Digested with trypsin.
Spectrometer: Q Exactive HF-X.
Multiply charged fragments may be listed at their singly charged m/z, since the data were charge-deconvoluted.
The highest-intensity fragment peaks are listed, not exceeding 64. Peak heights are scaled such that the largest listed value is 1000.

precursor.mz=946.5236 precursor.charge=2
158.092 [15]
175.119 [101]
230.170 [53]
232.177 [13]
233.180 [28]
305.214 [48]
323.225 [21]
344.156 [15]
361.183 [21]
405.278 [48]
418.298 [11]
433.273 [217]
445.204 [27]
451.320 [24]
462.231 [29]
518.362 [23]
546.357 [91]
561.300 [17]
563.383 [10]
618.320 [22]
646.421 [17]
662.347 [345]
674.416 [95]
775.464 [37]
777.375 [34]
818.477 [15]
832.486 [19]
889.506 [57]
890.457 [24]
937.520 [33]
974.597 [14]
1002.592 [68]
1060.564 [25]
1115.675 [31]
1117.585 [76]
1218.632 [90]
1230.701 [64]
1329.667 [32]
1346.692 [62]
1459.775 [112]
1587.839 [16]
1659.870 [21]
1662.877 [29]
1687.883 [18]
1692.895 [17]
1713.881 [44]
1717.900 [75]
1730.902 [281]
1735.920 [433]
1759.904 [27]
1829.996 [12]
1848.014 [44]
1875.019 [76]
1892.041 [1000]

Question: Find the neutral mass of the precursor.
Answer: Result 1891.033 Da; calc: (m/z − 1.00728) × 2.

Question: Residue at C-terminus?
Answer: R, arginine.

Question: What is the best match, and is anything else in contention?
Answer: {"[TMTpro]-QLQTGGIIDTVTGER": "high"}

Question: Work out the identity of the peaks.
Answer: y1-NH3 (158.092); y1 (175.119); intact tag (305.214); y3-NH3 (344.156); y3 (361.183); a1 (405.278); b1 (433.273); y4-NH3 (445.204); y4 (462.231); a2 (518.362); b2 (546.357); y5 (561.300); a3 (646.421); y6 (662.347); b3 (674.416); b4 (775.464); y7 (777.375); b5 (832.486); b6 (889.506); y8 (890.457); precursor-H2O++ (937.520); a7 (974.597); b7 (1002.592); y10 (1060.564); b8 (1115.675); y11 (1117.585); y12 (1218.632); b9 (1230.701); y13-NH3 (1329.667); y13 (1346.692); y14 (1459.775); precursor (1892.041)

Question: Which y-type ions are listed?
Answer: y1, y3, y4, y5, y6, y7, y8, y10, y11, y12, y13 and y14.

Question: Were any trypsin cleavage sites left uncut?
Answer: No.

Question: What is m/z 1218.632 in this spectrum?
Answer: The peak at m/z 1218.632 is the ion y12, which here means the last 12 residues (TGGIIDTVTGER), charge 1+.